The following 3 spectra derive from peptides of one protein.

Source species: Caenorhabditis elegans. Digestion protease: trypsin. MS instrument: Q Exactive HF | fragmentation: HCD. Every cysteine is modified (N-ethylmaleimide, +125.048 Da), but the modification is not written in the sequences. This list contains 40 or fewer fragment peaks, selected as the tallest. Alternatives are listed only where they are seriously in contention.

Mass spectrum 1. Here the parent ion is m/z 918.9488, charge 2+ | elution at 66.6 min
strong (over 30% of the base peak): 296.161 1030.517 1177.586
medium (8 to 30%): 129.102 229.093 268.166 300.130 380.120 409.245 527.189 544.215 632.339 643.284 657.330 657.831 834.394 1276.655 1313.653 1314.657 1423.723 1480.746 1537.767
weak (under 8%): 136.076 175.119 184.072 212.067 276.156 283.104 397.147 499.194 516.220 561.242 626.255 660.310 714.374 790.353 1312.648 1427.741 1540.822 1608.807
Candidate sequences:
* NNAGGFVFPVSDETQVR - firm
Peak identities: 1030.517 = y9 | 1177.586 = y10 | 1276.655 = y11 | 1537.767 = y14 | 229.093 = b2 | 300.130 = b3 | 643.284 = b7-NH3 | 544.215 = b6-NH3 | 1480.746 = y13 | 834.394 = y7 | 1423.723 = y12 | 632.339 = y5 | 561.242 = b6 | 790.353 = b8-NH3 | 397.147 = b5-NH3 | 283.104 = b3-NH3 | 175.119 = y1 | 212.067 = b2-NH3 | 1608.807 = y15 | 660.310 = b7

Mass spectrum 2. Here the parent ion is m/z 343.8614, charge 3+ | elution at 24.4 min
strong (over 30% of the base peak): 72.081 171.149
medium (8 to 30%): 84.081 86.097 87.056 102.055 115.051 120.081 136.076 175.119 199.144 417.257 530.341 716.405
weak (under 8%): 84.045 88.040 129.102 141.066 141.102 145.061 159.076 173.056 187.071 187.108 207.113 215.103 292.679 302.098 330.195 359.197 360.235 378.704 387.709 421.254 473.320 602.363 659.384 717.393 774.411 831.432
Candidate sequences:
* VVDGELK(gg)R - firm
Peak identities: 72.081 = Imm-V | 171.149 = a2 | 86.097 = Imm-L/I | 530.341 = y3 | 102.055 = Imm-E | 175.119 = y1 | 417.257 = y2 | 716.405 = y5 | 199.144 = b2 | 831.432 = y6 | 173.056 = internal DG | 659.384 = y4 | 215.103 = internal VD | 302.098 = internal DGE | 187.108 = internal VD-CO | 84.045 = Imm-E-H2O | 88.040 = Imm-D | 187.071 = internal GE | 145.061 = internal DG-CO | 159.076 = internal GE-CO | 330.195 = y4++

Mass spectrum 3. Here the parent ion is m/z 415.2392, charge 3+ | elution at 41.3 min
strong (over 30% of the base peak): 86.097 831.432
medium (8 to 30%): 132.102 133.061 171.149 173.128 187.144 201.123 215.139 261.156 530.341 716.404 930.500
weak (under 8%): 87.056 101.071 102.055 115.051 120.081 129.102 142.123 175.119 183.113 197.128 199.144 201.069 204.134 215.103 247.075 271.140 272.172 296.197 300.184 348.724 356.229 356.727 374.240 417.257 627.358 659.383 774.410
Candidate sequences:
* ITVVDGELK(gg)R - firm
Peak identities: 86.097 = Imm-L/I | 831.432 = y6 | 173.128 = internal TV-CO | 201.123 = internal TV | 171.149 = internal VV-CO | 930.500 = y7 | 187.144 = a2 | 716.404 = y5 | 215.139 = b2 | 530.341 = y3 | 175.119 = y1 | 417.257 = y2 | 102.055 = Imm-E | 199.144 = internal VV | 197.128 = b2-H2O | 296.197 = b3-H2O | 356.229 = internal LK(gg) | 183.113 = internal TV-H2O | 215.103 = internal VD | 659.383 = y4

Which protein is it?
RNA-binding protein RO60 (rop-1, Q27274).

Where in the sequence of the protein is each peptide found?
ITVVDGELKR (41-50), VVDGELKR (43-50), NNAGGFVFPVSDETQVR (65-81).

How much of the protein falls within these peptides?
Coverage = 27/643 residues = 4%.